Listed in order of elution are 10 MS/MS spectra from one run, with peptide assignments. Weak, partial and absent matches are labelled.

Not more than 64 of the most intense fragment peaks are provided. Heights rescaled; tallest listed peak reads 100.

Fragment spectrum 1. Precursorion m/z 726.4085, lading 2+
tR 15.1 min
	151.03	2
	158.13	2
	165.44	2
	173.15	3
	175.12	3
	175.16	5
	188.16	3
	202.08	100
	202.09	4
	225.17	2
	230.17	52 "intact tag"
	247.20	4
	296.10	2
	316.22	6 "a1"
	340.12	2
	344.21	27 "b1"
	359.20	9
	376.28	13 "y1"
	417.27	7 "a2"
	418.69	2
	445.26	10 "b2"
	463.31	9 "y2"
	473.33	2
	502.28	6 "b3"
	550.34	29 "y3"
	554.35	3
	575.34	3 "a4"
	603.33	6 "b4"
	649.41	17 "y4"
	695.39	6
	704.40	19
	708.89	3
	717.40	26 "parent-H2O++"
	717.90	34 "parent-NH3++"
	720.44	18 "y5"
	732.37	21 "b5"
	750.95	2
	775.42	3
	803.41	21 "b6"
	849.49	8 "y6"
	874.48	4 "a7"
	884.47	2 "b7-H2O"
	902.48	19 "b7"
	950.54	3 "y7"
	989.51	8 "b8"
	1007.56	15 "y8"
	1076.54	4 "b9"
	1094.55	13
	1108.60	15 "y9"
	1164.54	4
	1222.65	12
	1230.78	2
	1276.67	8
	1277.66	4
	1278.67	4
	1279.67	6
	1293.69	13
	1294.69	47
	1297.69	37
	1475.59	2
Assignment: [+229.1629]-NTGTEAVSSK[+229.1629], 0.99
Calculated mass: 1450.8033 Da
Explained intensity: 53%
Bonds covered: 9 of 9
Termini: one end was not made by the enzyme

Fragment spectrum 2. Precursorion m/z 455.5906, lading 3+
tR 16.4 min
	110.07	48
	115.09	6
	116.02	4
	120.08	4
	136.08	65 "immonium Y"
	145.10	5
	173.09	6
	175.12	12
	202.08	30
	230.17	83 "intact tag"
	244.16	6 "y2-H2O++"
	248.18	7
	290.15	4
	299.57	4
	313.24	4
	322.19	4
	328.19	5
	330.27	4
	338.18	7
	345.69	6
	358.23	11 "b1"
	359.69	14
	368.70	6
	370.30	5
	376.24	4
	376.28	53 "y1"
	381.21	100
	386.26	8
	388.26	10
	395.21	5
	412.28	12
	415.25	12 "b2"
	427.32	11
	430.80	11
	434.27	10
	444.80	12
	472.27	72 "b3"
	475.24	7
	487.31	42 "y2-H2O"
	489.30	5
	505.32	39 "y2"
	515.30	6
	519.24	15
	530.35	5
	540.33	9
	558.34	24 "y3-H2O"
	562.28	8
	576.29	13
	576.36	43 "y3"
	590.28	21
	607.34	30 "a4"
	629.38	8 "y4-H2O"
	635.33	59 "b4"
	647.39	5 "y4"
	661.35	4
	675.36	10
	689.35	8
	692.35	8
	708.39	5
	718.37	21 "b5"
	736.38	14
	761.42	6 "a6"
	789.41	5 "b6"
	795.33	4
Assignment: [+229.1629]-QGGYT[-18.0106]AAEK[+229.1629], 0.60 or [+229.1629]-QGGYTAAE[-18.0106]K[+229.1629], 0.15 or other, 0.25
The peaks do not settle the modification site.

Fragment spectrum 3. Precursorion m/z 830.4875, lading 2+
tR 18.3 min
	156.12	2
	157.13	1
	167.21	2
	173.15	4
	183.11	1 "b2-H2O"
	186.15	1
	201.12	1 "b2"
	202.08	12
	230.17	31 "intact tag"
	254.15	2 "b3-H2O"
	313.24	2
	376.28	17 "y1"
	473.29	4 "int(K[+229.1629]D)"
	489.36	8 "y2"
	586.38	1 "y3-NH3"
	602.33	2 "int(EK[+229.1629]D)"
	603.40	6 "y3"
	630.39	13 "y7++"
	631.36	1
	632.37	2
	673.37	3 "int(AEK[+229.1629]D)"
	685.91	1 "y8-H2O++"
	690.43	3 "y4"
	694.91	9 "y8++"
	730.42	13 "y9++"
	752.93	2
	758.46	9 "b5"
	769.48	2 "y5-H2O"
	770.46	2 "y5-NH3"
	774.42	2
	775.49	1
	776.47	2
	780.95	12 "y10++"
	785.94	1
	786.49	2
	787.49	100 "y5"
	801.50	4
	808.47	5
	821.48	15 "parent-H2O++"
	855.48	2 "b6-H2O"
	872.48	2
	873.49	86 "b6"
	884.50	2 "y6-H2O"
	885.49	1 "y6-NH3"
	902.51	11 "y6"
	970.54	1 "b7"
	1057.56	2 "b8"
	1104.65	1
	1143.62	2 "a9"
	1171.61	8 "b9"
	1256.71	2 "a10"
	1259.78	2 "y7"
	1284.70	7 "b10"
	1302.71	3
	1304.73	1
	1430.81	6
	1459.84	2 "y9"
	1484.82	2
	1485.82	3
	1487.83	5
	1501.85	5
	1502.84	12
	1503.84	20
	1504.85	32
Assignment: VTAEK[+229.1629]DPSNLK[+229.1629], 0.99
Calculated mass: 1658.9609 Da
Explained intensity: 73%
Bonds covered: 10 of 10

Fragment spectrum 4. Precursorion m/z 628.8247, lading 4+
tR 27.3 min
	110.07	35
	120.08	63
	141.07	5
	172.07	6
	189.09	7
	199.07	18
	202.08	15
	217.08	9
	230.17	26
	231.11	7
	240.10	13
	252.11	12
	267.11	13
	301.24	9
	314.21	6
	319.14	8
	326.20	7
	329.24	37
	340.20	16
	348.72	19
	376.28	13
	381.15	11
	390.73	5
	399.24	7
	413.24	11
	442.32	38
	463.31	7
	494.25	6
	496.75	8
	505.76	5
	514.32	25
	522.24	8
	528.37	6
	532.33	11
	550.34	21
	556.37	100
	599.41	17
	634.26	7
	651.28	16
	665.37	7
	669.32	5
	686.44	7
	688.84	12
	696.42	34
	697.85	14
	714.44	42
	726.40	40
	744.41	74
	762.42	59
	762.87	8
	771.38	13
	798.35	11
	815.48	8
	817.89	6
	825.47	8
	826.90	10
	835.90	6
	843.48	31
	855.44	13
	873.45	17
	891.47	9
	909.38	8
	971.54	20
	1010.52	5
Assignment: no reliable match

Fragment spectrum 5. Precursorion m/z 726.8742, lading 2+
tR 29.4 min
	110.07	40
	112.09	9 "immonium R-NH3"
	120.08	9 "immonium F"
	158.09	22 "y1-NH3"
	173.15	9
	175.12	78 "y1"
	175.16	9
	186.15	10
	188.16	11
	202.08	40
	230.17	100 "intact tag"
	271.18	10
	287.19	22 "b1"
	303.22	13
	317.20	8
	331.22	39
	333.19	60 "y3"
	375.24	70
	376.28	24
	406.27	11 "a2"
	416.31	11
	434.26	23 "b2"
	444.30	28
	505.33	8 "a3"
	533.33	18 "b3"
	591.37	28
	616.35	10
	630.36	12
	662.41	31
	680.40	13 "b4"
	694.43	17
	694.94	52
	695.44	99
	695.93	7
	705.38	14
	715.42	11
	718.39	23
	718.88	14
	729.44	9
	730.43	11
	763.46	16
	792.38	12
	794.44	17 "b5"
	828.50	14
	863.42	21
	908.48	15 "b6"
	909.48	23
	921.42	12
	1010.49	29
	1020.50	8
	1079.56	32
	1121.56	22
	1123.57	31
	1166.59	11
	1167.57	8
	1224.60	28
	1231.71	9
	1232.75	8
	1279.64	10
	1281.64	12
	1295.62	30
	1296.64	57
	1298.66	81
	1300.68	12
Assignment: [+229.1629]-GFVFNNPN[+0.9840]ASR, 0.99
Calculated mass: 1451.7360 Da
Explained intensity: 26%
Bonds covered: 8 of 10

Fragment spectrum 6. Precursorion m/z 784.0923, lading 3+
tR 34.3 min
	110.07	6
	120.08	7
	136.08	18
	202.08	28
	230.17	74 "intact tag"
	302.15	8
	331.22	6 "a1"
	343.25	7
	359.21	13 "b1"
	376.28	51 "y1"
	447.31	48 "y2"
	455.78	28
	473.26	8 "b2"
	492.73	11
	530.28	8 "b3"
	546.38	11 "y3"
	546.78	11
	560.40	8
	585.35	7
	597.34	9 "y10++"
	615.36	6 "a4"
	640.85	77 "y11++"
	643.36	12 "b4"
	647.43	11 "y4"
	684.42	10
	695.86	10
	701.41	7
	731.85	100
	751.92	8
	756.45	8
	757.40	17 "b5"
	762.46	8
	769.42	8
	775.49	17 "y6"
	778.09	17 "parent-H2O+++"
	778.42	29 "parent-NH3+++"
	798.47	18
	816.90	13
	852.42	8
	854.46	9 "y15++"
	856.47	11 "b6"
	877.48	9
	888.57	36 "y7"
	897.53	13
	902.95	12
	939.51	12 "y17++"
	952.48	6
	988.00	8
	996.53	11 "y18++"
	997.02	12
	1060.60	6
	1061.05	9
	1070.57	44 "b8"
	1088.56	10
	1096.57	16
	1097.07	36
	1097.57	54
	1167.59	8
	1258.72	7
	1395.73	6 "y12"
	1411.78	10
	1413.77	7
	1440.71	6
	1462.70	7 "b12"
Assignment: [+229.1629]-ENGINVVDSPADIGATVAK[+229.1629] + a sodium ion in place of a proton (+21.982 Da) (site open), 0.90

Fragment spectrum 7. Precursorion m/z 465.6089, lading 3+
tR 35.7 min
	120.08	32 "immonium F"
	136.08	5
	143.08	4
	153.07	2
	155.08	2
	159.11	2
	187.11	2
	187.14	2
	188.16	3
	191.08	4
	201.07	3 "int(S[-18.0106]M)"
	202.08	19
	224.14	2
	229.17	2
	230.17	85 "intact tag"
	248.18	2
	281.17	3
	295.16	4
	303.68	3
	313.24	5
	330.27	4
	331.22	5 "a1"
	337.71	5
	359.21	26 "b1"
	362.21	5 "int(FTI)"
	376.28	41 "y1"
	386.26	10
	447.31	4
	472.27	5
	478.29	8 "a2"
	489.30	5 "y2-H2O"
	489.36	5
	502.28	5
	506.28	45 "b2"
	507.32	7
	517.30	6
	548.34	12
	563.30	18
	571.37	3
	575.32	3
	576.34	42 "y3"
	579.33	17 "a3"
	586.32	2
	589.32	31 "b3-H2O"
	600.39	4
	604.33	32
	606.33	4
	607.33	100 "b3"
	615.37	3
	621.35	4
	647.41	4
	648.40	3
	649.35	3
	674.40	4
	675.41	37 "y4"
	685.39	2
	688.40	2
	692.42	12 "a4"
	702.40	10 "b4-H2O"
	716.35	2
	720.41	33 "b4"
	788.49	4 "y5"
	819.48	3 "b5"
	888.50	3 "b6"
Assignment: [+229.1629]-EFTIVS[-18.0106]MK[+229.1629], 0.85 or other, 0.15
Calculated mass: 1393.8045 Da
Explained intensity: 71%
Bonds covered: 7 of 7

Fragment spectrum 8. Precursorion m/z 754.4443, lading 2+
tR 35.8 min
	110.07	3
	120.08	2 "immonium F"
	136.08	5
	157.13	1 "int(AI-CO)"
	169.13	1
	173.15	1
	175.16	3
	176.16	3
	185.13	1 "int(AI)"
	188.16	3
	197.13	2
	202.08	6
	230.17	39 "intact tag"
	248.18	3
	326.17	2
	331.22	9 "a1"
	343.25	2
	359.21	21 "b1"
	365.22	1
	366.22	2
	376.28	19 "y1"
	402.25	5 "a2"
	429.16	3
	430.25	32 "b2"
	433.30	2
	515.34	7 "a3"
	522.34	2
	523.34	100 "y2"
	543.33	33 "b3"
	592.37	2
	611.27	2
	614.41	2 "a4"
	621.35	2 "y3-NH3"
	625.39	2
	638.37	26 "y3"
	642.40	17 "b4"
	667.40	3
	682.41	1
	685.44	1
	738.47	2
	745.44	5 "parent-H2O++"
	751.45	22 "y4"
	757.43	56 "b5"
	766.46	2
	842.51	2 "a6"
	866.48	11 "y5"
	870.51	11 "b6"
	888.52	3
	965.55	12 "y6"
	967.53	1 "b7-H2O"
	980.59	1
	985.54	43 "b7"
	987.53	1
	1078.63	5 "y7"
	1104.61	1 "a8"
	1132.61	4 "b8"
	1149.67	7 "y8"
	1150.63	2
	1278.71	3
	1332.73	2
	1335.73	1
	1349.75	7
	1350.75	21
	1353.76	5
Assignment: [+229.1629]-EAIVDIN[+0.9840]FK[+229.1629], 0.99
Calculated mass: 1506.8699 Da
Explained intensity: 83%
Bonds covered: 8 of 8

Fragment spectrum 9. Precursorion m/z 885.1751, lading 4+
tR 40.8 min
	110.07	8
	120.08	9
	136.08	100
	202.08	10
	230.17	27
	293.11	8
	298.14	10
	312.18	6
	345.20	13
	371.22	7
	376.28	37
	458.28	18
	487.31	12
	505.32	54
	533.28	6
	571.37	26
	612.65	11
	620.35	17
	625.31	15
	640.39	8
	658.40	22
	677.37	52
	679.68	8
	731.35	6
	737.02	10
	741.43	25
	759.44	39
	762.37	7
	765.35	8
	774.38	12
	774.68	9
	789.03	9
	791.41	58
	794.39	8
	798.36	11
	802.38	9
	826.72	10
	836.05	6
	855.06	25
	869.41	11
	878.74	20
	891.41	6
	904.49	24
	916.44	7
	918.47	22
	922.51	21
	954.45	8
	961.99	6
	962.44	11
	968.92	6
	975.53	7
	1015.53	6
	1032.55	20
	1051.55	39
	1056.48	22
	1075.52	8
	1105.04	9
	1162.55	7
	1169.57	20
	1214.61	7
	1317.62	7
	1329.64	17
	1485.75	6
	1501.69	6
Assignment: no reliable match

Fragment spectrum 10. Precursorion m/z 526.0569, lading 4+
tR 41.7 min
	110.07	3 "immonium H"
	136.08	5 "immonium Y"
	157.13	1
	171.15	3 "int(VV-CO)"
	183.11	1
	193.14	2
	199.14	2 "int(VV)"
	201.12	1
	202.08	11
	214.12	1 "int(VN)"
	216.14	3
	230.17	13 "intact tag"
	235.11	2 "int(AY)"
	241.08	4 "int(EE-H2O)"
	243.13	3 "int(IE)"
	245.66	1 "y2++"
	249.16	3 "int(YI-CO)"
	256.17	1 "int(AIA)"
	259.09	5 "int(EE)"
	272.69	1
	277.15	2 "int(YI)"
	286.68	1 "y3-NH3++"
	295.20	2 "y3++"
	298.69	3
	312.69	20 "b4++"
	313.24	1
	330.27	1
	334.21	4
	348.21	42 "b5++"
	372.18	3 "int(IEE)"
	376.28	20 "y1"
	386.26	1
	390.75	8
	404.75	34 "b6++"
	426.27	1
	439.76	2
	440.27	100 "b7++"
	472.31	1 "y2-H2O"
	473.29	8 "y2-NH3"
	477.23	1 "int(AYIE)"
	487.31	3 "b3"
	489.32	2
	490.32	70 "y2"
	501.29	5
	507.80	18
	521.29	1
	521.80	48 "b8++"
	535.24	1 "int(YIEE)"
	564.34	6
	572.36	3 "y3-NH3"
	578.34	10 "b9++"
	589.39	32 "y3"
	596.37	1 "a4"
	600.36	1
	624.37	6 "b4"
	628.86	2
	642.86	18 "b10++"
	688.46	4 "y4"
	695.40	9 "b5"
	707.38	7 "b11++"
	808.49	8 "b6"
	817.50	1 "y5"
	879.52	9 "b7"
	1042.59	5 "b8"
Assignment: [+229.1629]-TVGHAIAYIEEVVNK[+229.1629], 0.99
Calculated mass: 2100.1985 Da
Explained intensity: 87%
Bonds covered: 12 of 14
Termini: one end was not made by the enzyme

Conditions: Sampled organism(s): Chryseobacterium sp. P567. A doxycycline-degrading bacterium, Chryseobacterium sp. WX1, was studied to understand the molecular basis of doxycycline degradation. Cells were grown in triplicate in degradation medium with or without doxycycline (50 mg/L) for 24 h, and proteomes were compared by TMT-labelled quantitative proteomics, with the pooled TMT sample fractionated into 14 runs. The sample: strain: WX1; material: cells; time: 24 h; medium: doxycycline degradation medium. Protease for the digest: trypsin. Mass spectrometer: Orbitrap Exploris 480. Fragmentation method: HCD.